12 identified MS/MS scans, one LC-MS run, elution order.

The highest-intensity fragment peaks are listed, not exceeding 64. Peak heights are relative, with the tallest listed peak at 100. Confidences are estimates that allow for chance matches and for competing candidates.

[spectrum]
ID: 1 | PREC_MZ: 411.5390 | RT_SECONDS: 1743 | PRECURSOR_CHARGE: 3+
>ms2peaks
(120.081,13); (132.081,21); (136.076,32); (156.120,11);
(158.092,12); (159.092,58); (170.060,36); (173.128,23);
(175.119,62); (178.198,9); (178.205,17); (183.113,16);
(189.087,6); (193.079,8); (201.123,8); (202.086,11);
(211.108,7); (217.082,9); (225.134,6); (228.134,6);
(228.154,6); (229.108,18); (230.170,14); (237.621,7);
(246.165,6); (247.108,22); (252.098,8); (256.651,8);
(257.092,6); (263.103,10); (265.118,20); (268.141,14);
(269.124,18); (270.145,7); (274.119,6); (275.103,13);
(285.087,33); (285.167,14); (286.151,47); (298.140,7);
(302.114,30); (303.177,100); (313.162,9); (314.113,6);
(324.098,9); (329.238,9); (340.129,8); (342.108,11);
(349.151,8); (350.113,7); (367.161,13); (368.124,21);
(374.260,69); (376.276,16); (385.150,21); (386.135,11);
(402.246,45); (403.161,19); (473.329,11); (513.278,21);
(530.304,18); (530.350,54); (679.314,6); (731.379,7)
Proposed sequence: WDTVSNQVQR - 0.99
Assignments:
303.177  y2
175.119  y1
159.092  immonium W
286.151  y2-NH3
402.246  y3
302.114  b2
385.150  b3-H2O
513.278  y4-NH3
403.161  b3
530.304  y4
285.167  y2-H2O
158.092  y1-NH3
731.379  y6
274.119  a2

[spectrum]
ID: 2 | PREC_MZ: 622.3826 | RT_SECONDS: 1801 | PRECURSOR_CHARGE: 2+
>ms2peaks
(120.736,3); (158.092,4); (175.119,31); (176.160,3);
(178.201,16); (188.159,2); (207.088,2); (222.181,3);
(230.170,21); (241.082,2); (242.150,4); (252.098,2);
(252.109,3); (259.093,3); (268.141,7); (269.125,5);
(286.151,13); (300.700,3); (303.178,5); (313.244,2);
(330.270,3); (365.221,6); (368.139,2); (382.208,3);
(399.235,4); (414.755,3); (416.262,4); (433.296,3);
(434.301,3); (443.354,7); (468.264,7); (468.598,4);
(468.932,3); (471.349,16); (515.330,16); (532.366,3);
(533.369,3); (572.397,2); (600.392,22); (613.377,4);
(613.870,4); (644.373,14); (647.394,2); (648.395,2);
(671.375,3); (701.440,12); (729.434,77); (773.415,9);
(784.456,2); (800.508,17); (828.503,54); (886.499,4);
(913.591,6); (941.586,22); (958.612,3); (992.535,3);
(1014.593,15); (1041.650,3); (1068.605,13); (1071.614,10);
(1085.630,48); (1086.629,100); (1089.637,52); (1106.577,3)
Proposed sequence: K[TMT6plex]IEEVIQR - 0.90; else [TMT6plex]-KIEEVIQR - 0.05
These differ only in where the modification sits.
Assignments (first sequence):
729.434  b4
828.503  b5
175.119  y1
941.586  b6
600.392  b3
230.170  whole tag
800.508  a5
471.349  b2
515.330  y4
644.373  y5
286.151  y2-NH3
701.440  a4
773.415  y6
443.354  a2
913.591  a6
365.221  b4++
303.178  y2
399.235  y3-NH3
886.499  y7
416.262  y3
613.377  p-H2O++
242.150  int. IQ
158.092  y1-NH3
613.870  p-NH3++
330.270  a1
414.755  b5++
259.093  int. EE
241.082  int. EE-H2O
572.397  a3

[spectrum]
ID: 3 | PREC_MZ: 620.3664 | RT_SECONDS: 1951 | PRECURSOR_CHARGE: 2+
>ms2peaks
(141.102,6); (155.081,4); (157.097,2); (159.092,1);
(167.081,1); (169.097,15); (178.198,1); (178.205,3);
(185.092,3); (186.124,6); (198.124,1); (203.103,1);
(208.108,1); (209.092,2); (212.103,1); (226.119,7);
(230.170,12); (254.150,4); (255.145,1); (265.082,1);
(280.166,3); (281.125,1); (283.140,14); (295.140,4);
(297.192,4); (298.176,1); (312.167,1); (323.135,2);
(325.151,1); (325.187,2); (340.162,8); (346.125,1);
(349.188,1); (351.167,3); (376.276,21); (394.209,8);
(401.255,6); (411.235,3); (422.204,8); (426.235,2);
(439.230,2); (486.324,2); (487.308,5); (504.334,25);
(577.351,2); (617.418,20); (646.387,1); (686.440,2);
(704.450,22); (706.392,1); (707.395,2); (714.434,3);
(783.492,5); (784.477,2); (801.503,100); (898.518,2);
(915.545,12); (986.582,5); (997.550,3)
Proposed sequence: VGPANPSLQK[TMT6plex] - 0.99
Assignments:
801.503  y5
504.334  y2
704.450  y4
376.276  y1
617.418  y3
169.097  int. PA
283.140  int. PAN
915.545  y6
230.170  whole tag
422.204  b5-NH3
340.162  int. GPAN
226.119  int. GPA
141.102  int. PA-CO
401.255  y5++
487.308  y2-NH3
783.492  y5-H2O
986.582  y7
155.081  int. GP
254.150  b3
297.192  a4
280.166  int. PSL-H2O
411.235  a5
185.092  int. PS
439.230  b5
784.477  y5-NH3
686.440  y4-H2O
325.187  b4
486.324  y2-H2O
898.518  y6-NH3
157.097  b2
426.235  int. PSLQ
212.103  int. NP
298.176  int. PSL
167.081  int. PS-H2O

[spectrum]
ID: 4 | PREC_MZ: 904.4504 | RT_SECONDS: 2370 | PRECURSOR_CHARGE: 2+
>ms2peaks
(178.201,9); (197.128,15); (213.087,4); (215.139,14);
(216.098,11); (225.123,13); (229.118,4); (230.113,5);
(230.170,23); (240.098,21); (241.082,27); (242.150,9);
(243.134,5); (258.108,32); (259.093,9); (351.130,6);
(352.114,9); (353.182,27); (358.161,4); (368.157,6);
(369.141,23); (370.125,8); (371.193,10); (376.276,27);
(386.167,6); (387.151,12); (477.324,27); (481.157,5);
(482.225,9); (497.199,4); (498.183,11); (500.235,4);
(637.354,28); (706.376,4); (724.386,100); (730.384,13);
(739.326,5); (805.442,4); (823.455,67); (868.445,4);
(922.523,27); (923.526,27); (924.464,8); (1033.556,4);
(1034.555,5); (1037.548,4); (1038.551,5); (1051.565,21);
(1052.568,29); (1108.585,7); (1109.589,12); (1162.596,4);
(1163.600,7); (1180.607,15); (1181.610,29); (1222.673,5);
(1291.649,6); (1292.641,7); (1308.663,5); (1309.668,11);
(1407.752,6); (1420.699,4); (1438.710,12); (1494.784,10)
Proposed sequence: ELQEQEEVVSC[Carbamidomethyl]TK[TMT6plex] - 0.99
Assignments:
724.386  y4
823.455  y5
258.108  int. QE
637.354  y3
923.526  y6 isotope
376.276  y1
353.182  b3-H2O
477.324  y2
922.523  y6
241.082  int. EE-H2O
230.170  whole tag
369.141  int. EQE-H2O
1051.565  y7
240.098  int. QE-H2O
1180.607  y8
215.139  a2
225.123  b2-H2O
387.151  int. EQE
371.193  b3
242.150  int. LQ
259.093  int. EE
482.225  b4-H2O
1292.641  y9-NH3 isotope
368.157  int. QEQ-H2O
1291.649  y9-NH3
386.167  int. QEQ
230.113  int. QE-CO
243.134  b2
1308.663  y9
739.326  b6-H2O
500.235  b4
706.376  y4-H2O
1162.596  y8-H2O
358.161  int. EEV
1033.556  y7-H2O
229.118  int. EV
805.442  y5-H2O

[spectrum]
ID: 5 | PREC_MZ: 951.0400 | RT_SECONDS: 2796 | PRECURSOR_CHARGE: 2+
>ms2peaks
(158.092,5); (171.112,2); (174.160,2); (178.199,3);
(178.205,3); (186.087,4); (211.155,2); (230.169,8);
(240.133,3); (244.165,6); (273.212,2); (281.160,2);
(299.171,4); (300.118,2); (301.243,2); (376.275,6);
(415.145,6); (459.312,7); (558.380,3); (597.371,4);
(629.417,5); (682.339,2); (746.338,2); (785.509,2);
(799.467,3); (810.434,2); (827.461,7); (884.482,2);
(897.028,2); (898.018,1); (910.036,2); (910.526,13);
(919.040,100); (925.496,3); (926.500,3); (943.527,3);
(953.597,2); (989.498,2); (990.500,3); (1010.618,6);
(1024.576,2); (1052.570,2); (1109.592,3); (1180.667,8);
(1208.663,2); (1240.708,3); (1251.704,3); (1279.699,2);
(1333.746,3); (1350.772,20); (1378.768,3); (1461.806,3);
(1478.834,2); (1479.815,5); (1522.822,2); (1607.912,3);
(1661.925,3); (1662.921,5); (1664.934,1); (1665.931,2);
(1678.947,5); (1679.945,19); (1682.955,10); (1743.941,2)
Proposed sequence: RVLVETEGPAGVAVM[Oxidation]K[TMT6plex] - 0.90
Assignments:
919.040  p-CH4SO++
1350.772  a14
1180.667  a12
230.169  whole tag
827.461  b7
459.312  y2-CH4SO
376.275  y1
1010.618  y9-CH4SO
629.417  y4-CH4SO
597.371  b5
1109.592  b11
1378.768  b14
1461.806  b15-CH4SO
558.380  y3-CH4SO
1251.704  a13
799.467  a7
1240.708  y11-CH4SO
1279.699  b13
785.509  y6-CH4SO
953.597  y8-CH4SO
1052.570  b10
810.434  b7-NH3
884.482  b8
1024.576  a10
1208.663  b12

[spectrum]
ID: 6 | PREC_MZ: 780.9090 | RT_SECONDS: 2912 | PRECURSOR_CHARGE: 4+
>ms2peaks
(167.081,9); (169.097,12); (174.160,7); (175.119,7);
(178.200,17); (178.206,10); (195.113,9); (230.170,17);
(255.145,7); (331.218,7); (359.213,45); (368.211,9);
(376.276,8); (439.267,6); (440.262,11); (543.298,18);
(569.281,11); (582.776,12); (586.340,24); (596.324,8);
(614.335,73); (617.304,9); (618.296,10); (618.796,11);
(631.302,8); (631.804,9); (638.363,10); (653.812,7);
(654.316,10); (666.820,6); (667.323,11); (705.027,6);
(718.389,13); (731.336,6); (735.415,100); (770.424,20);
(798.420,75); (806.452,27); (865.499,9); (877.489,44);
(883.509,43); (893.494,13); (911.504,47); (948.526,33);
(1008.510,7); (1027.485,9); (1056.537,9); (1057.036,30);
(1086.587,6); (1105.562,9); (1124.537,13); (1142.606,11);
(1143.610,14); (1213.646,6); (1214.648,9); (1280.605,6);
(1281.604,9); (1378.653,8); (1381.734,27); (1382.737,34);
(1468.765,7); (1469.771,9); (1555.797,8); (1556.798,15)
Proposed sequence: [TMT6plex]-EPSAPSIPPPAYQSSPAAGHAAAPPTPAPR at M+1 - 0.99
Assignments:
735.415  y7
798.420  b6
614.335  b4
911.504  b7
359.213  b1
877.489  y9
883.509  a7
1382.737  y15 isotope
948.526  y10
1057.036  y22++ isotope
1381.734  y15
806.452  y8
586.340  a4
770.424  a6
543.298  b3
230.170  whole tag
1556.798  y17 isotope
1143.610  y12 isotope
893.494  b7-H2O
718.389  y7-NH3
169.097  int. AP
440.262  y4
1142.606  y12
638.363  y6
1214.648  y13 isotope
1469.771  y16 isotope
195.113  int. PP
1056.537  y22++
368.211  y7++
1555.797  y17
596.324  b4-H2O
331.218  a1
1468.765  y16
175.119  y1
255.145  y2-NH3
1213.646  y13

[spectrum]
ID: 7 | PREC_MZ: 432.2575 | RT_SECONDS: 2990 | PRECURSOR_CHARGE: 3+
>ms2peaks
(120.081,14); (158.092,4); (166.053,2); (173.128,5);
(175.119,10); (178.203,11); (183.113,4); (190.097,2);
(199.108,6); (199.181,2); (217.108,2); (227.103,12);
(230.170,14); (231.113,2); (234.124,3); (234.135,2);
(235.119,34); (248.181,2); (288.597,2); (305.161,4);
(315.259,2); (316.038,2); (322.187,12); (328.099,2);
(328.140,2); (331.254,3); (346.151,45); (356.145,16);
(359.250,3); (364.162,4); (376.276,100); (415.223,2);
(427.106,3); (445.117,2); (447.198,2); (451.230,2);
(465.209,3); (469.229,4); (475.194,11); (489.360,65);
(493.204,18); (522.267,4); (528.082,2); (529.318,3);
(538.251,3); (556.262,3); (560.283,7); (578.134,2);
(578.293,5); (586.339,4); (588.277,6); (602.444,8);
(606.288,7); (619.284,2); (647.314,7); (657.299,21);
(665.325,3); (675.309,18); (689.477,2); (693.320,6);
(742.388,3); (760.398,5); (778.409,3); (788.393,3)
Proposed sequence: HPEELSLLK[TMT6plex] - 0.99
Assignments:
376.276  y1
489.360  y2
346.151  b3-H2O
235.119  b2
493.204  b4
675.309  b6-H2O
356.145  int. PEE
230.170  whole tag
227.103  int. PE
475.194  b4-H2O
602.444  y3
606.288  b5
693.320  b6
588.277  b5-H2O
199.108  int. PE-CO
578.293  a5
469.229  int. PEEL
364.162  b3
665.325  a6
556.262  int. PEELS
359.250  y1-NH3
788.393  b7-H2O
465.209  a4
689.477  y4
217.108  b2-H2O

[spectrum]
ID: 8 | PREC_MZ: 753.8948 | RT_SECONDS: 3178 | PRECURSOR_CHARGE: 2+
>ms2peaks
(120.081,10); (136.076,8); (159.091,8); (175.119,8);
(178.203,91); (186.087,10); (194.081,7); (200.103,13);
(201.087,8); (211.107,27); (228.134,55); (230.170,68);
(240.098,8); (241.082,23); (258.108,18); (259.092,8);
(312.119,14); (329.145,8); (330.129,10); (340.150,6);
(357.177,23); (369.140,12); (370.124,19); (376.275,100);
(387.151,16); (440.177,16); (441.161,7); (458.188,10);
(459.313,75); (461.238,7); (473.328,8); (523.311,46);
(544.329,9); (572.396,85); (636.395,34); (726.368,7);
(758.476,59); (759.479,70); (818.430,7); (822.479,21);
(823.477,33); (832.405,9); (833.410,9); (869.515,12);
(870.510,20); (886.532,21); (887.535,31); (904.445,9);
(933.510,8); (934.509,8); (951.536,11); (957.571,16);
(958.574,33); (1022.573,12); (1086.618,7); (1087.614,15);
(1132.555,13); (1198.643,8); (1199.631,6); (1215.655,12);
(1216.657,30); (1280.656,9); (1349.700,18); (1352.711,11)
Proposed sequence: VQEEAQWLM[Oxidation]K[TMT6plex] - 0.99
Assignments:
376.275  y1
572.396  y3-CH4SO
459.313  y2-CH4SO
230.170  whole tag
758.476  y4-CH4SO
228.134  b2
523.311  y2
636.395  y3
211.107  b2-NH3
357.177  b3
822.479  y4
886.532  y5-CH4SO
957.571  y6-CH4SO
387.151  int. QEE
312.119  int. EEA-H2O
369.140  int. QEE-H2O
1215.655  y8-CH4SO
330.129  int. EEA
458.188  int. QEEA
329.145  int. EAQ
934.509  y5-NH3 isotope
933.510  y5-NH3
159.091  immonium W
1086.618  y7-CH4SO
340.150  b3-NH3

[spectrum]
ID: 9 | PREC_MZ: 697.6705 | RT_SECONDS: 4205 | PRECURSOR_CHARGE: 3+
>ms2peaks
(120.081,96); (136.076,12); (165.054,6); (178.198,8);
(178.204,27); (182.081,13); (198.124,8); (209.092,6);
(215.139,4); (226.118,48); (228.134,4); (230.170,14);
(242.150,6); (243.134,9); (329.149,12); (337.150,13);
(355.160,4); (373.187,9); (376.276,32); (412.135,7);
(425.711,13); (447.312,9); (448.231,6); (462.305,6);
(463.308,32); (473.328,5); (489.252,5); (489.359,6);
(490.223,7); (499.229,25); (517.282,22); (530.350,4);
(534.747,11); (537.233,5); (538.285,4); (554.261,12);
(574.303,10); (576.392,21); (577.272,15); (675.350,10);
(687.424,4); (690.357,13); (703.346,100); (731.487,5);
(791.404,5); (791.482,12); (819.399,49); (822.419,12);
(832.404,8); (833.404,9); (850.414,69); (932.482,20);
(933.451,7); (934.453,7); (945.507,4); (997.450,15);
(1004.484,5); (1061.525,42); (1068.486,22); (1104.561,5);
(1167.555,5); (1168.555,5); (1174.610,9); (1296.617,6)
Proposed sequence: [TMT6plex]-TADGEFM[Oxidation]AVGAIEPQFY - 0.99
Assignments:
703.346  b5
120.081  immonium F
850.414  b6
226.118  int. PQ
1068.486  b8
517.282  b3
997.450  b7
230.170  whole tag
182.081  y1
337.150  int. EPQ-H2O
136.076  immonium Y
329.149  y2
554.261  y4
822.419  a6
675.350  a5
574.303  b4
373.187  int. PQF
243.134  int. IE
833.404  b6-H2O isotope
832.404  b6-H2O
198.124  int. PQ-CO
934.453  b7-CH4SO isotope
933.451  b7-CH4SO
242.150  int. GAI
1004.484  b8-CH4SO
1168.555  b9 isotope
537.233  y4-NH3
1167.555  b9
215.139  int. IE-CO
355.160  int. EPQ
228.134  int. AVG

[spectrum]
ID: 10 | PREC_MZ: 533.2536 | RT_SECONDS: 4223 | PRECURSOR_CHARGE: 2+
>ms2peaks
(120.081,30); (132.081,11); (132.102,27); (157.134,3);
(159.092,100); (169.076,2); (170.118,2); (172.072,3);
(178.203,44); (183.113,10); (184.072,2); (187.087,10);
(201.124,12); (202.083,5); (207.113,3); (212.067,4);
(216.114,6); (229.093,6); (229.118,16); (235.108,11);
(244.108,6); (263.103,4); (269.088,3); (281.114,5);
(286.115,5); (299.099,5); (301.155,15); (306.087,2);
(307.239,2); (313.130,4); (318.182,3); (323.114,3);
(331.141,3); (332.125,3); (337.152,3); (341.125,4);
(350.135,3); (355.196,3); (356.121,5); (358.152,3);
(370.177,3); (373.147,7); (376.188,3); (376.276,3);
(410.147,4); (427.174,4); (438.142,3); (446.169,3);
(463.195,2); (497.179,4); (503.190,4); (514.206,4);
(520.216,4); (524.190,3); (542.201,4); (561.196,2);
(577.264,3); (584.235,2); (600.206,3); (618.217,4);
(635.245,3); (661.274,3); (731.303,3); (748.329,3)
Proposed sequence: LDFSNNGWL - 0.98
Assignments:
159.092  immonium W
120.081  immonium F
132.102  y1
229.118  b2
201.124  a2
235.108  int. FS
373.147  int. SNNG
216.114  int. GW-CO
244.108  int. GW
229.093  int. NN
286.115  int. NNG
202.083  int. SN
263.103  int. DF
350.135  int. DFS
358.152  int. NGW
731.303  b7-NH3
318.182  y2
577.264  b5
332.125  int. DFS-H2O
748.329  b7
172.072  int. NG
207.113  int. FS-CO
376.188  b3
184.072  int. SN-H2O
463.195  int. FSNN

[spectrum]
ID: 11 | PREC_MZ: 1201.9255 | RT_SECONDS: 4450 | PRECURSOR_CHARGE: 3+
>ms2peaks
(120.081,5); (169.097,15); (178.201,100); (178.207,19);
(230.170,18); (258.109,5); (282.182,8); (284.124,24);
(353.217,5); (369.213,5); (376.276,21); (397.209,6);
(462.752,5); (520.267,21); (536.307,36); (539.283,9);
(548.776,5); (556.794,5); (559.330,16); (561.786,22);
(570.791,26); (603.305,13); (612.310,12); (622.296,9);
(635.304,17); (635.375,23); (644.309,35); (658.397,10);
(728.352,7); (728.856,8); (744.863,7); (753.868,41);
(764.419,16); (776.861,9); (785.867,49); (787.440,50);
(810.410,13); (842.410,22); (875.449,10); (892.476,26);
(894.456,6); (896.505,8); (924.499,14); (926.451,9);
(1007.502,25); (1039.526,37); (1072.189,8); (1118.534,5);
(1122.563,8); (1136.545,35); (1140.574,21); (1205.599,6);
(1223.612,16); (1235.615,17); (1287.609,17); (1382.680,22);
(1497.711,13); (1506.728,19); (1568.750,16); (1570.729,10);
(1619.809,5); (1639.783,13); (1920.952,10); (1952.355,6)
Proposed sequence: [TMT6plex]-LSEVEHDTM[Oxidation]PADLPAIAADFVEDQEVC[Carbamidomethyl]K[TMT6plex] - 0.99
Assignments:
787.440  b5
785.867  b12++
1039.526  b7
536.307  y2
1136.545  y7
644.309  b9++
570.791  b8++
892.476  y5
1007.502  y6
284.124  int. PAD
635.375  y3
561.786  b8-H2O++
842.410  b13++
1382.680  y9
520.267  b7++
1140.574  b8
376.276  y1
1506.728  b12-CH4SO
230.170  whole tag
1287.609  b9
635.304  b9-H2O++
1235.615  y8
559.330  b3
1223.612  b9-CH4SO
1568.750  y11
764.419  y4
169.097  int. PA
924.499  b6
1497.711  y10
1639.783  y12
1570.729  b12
875.449  y5-NH3
1920.952  y15
658.397  b4
776.861  b12-H2O++
926.451  b15++
539.283  int. PAIAAD
282.182  int. LPA
1122.563  b8-H2O
896.505  a6
728.856  b11++ isotope
728.352  b11++
397.209  int. PADL
353.217  int. PAIA
258.109  int. QE
120.081  immonium F
1118.534  y7-H2O
462.752  b6++
1619.809  b13-CH4SO

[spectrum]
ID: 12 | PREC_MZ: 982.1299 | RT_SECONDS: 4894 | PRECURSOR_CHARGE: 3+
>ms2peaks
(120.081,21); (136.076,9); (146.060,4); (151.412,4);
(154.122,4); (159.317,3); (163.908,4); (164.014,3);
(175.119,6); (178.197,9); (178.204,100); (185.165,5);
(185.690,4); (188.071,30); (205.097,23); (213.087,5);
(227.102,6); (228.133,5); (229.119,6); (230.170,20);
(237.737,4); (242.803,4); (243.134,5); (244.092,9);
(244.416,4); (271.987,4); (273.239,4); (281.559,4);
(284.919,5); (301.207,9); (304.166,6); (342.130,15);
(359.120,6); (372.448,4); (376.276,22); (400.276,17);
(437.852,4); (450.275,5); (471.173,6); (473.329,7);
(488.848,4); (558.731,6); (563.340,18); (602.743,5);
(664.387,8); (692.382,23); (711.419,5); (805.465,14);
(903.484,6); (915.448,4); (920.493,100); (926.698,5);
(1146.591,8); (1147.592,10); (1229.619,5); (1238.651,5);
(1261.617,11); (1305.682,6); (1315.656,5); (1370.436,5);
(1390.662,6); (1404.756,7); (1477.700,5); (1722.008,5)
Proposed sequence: [TMT6plex]-AVYELDPEDESNNGFINEDFIVW - 0.99
Assignments:
920.493  b6
205.097  y1
692.382  b4
120.081  immonium F
230.170  whole tag
563.340  b3
400.276  b2
342.130  int. DPE
805.465  b5
1261.617  b9
1147.592  b8 isotope
136.076  immonium Y
301.207  b1
1146.591  b8
664.387  a4
359.120  int. NED
304.166  y2
471.173  int. PEDE
1390.662  b10
1477.700  b11

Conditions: The biological source of the sample is Mus musculus. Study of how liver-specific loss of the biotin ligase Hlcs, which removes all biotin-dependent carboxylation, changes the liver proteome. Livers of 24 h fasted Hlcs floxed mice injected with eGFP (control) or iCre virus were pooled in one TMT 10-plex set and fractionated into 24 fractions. Digestion enzyme: trypsin. The mass spectrometer used was Orbitrap Fusion Lumos, with HCD as the fragmentation method.